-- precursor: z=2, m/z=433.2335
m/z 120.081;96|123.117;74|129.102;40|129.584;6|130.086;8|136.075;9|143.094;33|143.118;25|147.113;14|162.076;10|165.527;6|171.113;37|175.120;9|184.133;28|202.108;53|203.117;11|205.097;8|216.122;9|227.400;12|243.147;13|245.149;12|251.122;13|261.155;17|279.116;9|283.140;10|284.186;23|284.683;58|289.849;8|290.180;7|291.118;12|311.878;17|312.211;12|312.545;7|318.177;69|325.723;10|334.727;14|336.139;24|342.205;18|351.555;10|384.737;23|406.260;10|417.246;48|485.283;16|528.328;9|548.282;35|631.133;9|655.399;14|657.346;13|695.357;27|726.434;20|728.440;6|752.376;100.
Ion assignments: y7 752.38, Imm-F 120.08, y4 417.25, y1-H2O 129.10, b2 171.11, y6 695.36, a2 143.12, internal GFM 336.14, y2 261.16, y1 147.11, internal FM-CO 251.12, y2-H2O 243.15, internal FM 279.12, internal GF 205.10, y1-NH3 130.09
Best candidate: IGFMVGNK
Conf.: 99%
Alternatives: nothing close
Formula: C39H64N10O10S
Monoisotopic mass: 864.4528 Da
Error: -0.4 ppm
Backbone bonds with an ion: 5 of 7
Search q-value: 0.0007
Protein match: Glutamate-pyruvate aminotransferase AlaC (alaC, P77434)
Residues: 253-260

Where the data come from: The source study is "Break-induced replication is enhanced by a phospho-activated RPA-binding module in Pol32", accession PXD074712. Species in the dataset: Escherichia coli and Saccharomyces cerevisiae. The sample: material: recombinant Trx-Pol32 RBM (aa 248-264) fusion protein expressed in E. coli; treatment: in vitro kinase reaction with TAP-tagged Rim11. The digest was prepared with trypsin. Instrument used: Orbitrap Exploris 480. Fragmentation used: HCD.